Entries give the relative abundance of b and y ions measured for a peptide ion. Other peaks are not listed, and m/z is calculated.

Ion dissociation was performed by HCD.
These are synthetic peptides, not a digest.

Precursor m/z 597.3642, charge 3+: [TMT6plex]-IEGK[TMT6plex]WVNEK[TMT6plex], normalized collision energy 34
343.254   486 (b(1))
376.276   1000 (y(1))
443.792   286 (b(4)^2+)
472.297   514 (b(2))
505.318   314 (y(2))
536.831   428 (b(5)^2+)
586.366   428 (b(6)^2+)
619.361   829 (y(3))
643.387   171 (b(7)^2+)
659.898   800 (y(7)^2+)
707.908   200 (b(8)^2+)
718.430   428 (y(4))
724.419   543 (y(8)^2+)
904.509   171 (y(5))

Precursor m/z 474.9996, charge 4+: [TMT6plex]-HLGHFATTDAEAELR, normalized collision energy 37
175.119   280 (y(1))
244.645   20 (y(4)^2+)
274.492   20 (b(5)^3+)
288.203   520 (y(2))
298.171   20 (b(6)^3+)
331.854   10 (b(7)^3+)
337.700   600 (b(4)^2+)
367.229   100 (b(1))
411.235   440 (b(5)^2+)
417.246   300 (y(3))
446.753   460 (b(6)^2+)
480.313   80 (b(2))
488.283   1000 (y(4))
497.277   100 (b(7)^2+)
537.335   130 (b(3))
547.801   20 (b(8)^2+)
605.314   510 (b(9)^2+)
617.325   240 (y(5))
640.833   60 (b(10)^2+)
674.394   190 (b(4))
688.362   60 (y(6))
705.354   20 (b(11)^2+)
803.389   20 (y(7))
821.462   40 (b(5))
892.499   20 (b(6))

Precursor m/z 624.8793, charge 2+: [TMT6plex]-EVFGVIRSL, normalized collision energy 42
132.102   100 (y(1))
219.134   180 (y(2))
359.213   1000 (b(1))
375.235   240 (y(3))
458.281   450 (b(2))
488.319   70 (y(4))
515.816   190 (b(7)^2+)
559.332   60 (b(8)^2+)
587.388   20 (y(5))
605.350   230 (b(3))
644.409   130 (y(6))
662.371   1000 (b(4))
761.440   630 (b(5))
791.477   150 (y(7))
874.524   120 (b(6))
890.546   210 (y(8))

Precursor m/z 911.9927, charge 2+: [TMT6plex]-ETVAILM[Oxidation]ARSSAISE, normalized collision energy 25
235.092   100 (y(2))
359.213   410 (b(1))
460.260   200 (b(2))
559.329   420 (b(3))
615.858   130 (b(9)^2+)
630.366   340 (b(4))
659.374   90 (b(10)^2+)
702.890   60 (b(11)^2+)
738.408   160 (b(12)^2+)
743.450   390 (b(5))
794.950   1000 (b(13)^2+)
820.416   100 (y(8))
838.466   760 (b(14)^2+)
856.534   180 (b(6))
967.451   70 (y(9))
1003.570   60 (b(7))
1080.535   170 (y(10))
1193.620   110 (y(11))
1264.657   110 (y(12))
1363.725   70 (y(13))
1464.773   80 (y(14))

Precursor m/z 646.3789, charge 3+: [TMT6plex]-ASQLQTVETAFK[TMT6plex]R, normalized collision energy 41
175.119   390 (y(1))
266.692   30 (y(2)^2+)
301.207   240 (b(1))
375.745   50 (y(4)^2+)
388.239   210 (b(2))
426.269   210 (y(5)^2+)
490.790   30 (y(6)^2+)
516.298   1000 (b(3))
532.377   30 (y(2))
540.324   40 (y(7)^2+)
590.848   40 (y(8)^2+)
629.382   500 (b(4))
654.877   40 (y(9)^2+)
679.445   40 (y(3))
711.419   60 (y(10)^2+)
750.482   80 (y(4))
757.441   320 (b(5))
775.449   20 (y(11)^2+)
818.965   90 (y(12)^2+)
851.530   160 (y(5))
858.488   220 (b(6))
957.557   60 (b(7))
980.573   200 (y(6))
1079.641   140 (y(7))
1086.599   60 (b(8))
1180.689   200 (y(8))
1187.647   30 (b(9))
1258.684   20 (b(10))
1308.747   110 (y(9))
1405.752   20 (b(11))
1421.831   80 (y(10))

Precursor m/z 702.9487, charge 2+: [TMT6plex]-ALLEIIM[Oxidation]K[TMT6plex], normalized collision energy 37
301.207   650 (b(1))
376.276   340 (y(1))
414.291   650 (b(2))
523.311   140 (y(2))
527.375   500 (b(3))
636.395   120 (y(3))
656.418   1000 (b(4))
749.479   80 (y(4))
769.502   720 (b(5))
878.522   100 (y(5))
882.586   450 (b(6))
991.606   60 (y(6))
1029.622   30 (b(7))
1104.690   50 (y(7))

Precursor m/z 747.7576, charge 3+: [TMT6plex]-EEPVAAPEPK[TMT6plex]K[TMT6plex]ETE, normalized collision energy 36
359.213   442 (b(1))
488.255   904 (b(2))
585.308   135 (b(3))
595.363   1000 (y(6)^2+)
684.377   327 (b(4))
708.411   500 (y(8)^2+)
735.409   96 (y(4))
743.930   192 (y(9)^2+)
753.932   38 (b(10)^2+)
755.414   461 (b(5))
779.448   115 (y(10)^2+)
826.451   423 (b(6))
828.982   38 (y(11)^2+)
877.509   269 (y(12)^2+)
942.030   38 (y(13)^2+)
1052.546   135 (b(8))
1189.719   173 (y(6))
1318.762   19 (y(7))
1415.815   154 (y(8))
1486.852   38 (y(9))
1557.889   19 (y(10))

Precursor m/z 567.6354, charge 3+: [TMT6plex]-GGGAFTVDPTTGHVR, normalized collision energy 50
175.119   370 (y(1))
206.127   20 (y(3)^2+)
234.638   10 (y(4)^2+)
274.187   70 (y(2))
287.192   70 (b(1))
344.213   80 (b(2))
401.235   460 (b(3))
411.246   50 (y(3))
468.268   130 (y(4))
472.272   1000 (b(4))
569.315   150 (y(5))
619.340   370 (b(5))
670.363   140 (y(6))
720.388   80 (b(6))
767.416   220 (y(7))
882.443   10 (y(8))
934.483   10 (b(8))

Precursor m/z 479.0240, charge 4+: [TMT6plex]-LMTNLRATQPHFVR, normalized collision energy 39
175.119   520 (y(1))
274.187   210 (y(2))
279.661   220 (y(4)^2+)
328.187   180 (y(5)^2+)
343.254   310 (b(1))
421.256   1000 (y(3))
474.295   270 (b(2))
478.259   20 (y(8)^2+)
479.789   300 (b(6)^2+)
498.280   40 (b(11)^3+)
515.307   100 (b(7)^2+)
524.281   30 (y(13)^3+)
558.315   440 (y(4))
565.831   510 (b(8)^2+)
575.342   220 (b(3))
612.852   30 (y(10)^2+)
629.861   780 (b(9)^2+)
655.367   340 (y(5))
669.873   40 (y(11)^2+)
678.387   40 (b(10)^2+)
689.385   140 (b(4))
720.397   100 (y(12)^2+)
783.426   20 (y(6))
785.917   150 (y(13)^2+)
802.469   40 (b(5))
884.474   20 (y(7))

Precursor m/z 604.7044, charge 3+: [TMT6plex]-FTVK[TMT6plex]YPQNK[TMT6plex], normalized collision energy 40
358.219   40 (y(4)^2+)
376.276   240 (y(1))
377.239   290 (b(1))
467.810   380 (b(4)^2+)
478.286   320 (b(2))
490.319   300 (y(2))
549.342   270 (b(5)^2+)
577.355   230 (b(3))
597.868   10 (b(6)^2+)
618.377   220 (y(3))
661.897   60 (b(7)^2+)
667.913   50 (y(7)^2+)
715.430   1000 (y(4))
718.437   120 (y(8)^2+)
878.493   270 (y(5))
934.613   90 (b(4))
1097.676   40 (b(5))
1235.751   20 (y(6))

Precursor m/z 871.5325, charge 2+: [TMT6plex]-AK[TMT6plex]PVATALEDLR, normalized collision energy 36
175.119   200 (y(1))
288.203   1000 (y(2))
301.207   60 (b(1))
403.230   70 (y(3))
513.839   60 (b(6)^2+)
532.273   10 (y(4))
549.358   110 (b(7)^2+)
605.900   50 (b(8)^2+)
658.465   280 (b(2))
670.421   30 (b(9)^2+)
716.394   10 (y(6))
721.432   40 (y(11)^2+)
727.935   180 (b(10)^2+)
784.477   30 (b(11)^2+)
817.441   50 (y(7))
888.479   40 (y(8))
925.624   40 (b(5))
987.547   10 (y(9))
1026.671   40 (b(6))
1084.600   280 (y(10))
1097.708   50 (b(7))
1210.792   40 (b(8))
1339.835   50 (b(9))
1441.858   20 (y(11))
1454.862   350 (b(10))
1567.946   50 (b(11))

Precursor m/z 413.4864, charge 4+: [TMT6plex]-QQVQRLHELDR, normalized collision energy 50
175.119   1000 (y(1))
290.146   230 (y(2))
335.169   50 (y(5)^2+)
356.197   10 (y(8)^3+)
358.229   700 (b(1))
403.230   220 (y(3))
435.261   70 (b(5)^2+)
486.287   330 (b(2))
532.273   160 (y(4))
585.356   110 (b(3))
669.331   70 (y(5))
713.414   120 (b(4))
782.416   30 (y(6))